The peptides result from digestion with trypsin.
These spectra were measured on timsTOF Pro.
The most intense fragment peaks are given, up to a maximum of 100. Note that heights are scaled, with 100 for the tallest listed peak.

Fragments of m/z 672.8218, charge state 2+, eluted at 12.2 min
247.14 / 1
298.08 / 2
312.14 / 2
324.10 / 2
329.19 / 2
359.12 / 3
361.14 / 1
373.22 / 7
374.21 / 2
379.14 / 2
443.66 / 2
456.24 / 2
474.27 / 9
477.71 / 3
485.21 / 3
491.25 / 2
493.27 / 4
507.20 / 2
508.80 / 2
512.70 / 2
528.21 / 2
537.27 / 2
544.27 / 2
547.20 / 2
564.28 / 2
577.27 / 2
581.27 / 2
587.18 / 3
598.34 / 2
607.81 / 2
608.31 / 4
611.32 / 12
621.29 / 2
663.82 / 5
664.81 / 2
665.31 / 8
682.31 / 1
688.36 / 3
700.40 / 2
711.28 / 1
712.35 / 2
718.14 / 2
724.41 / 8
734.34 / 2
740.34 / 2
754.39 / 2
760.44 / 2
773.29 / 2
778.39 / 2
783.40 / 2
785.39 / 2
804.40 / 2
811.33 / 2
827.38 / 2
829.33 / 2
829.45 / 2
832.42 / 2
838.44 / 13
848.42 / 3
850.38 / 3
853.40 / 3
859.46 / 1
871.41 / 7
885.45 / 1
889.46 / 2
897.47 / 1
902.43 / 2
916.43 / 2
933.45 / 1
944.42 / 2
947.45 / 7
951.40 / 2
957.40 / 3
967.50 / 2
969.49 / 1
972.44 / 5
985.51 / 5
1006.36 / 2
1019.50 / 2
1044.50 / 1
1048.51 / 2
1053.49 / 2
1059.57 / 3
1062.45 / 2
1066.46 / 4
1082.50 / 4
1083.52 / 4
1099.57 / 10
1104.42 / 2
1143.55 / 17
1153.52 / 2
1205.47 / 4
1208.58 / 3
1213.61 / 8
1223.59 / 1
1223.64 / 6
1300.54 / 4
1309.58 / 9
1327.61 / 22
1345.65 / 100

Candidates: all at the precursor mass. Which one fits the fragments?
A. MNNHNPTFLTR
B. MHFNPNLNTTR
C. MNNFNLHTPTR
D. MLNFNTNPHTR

The answer is MNNFNLHTPTR, option C. Count the b and y ions that match: 4 for A, 2 for B, 12 for C and 1 for D.

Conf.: 99%
Peak annotations:
  373.22 y3
  474.27 y4
  477.71 b8-H2O++
  493.27 y8++
  507.20 b4
  611.32 y5
  663.82 p-H2O++
  724.41 y6
  734.34 b6
  838.44 y7
  967.50 y8-H2O
  972.44 b8
  985.51 y8
  1099.57 y9
  1153.52 b10-NH3
  1213.61 y10